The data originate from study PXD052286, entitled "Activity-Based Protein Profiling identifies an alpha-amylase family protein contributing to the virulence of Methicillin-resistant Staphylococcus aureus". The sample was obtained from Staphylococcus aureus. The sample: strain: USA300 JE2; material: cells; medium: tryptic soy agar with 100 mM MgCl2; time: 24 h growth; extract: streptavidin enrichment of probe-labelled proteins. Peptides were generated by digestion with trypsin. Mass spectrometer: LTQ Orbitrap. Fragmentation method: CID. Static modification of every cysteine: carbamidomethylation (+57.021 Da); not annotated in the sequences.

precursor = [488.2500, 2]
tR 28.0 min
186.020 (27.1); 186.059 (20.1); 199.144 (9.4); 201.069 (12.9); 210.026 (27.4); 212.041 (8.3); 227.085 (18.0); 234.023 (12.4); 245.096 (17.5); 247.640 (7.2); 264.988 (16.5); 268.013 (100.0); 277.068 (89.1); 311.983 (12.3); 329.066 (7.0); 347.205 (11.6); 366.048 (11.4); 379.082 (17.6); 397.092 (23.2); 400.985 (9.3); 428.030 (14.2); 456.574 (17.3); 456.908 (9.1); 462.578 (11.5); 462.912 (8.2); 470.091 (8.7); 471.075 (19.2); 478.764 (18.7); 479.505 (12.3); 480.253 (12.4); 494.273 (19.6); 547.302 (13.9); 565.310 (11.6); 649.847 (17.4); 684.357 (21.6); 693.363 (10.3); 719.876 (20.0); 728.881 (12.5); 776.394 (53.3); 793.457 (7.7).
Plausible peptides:
#1 DEAIMAGIR, probability 0.60
Observed mass: 974.485 Da
Assignments: y5 (547.302)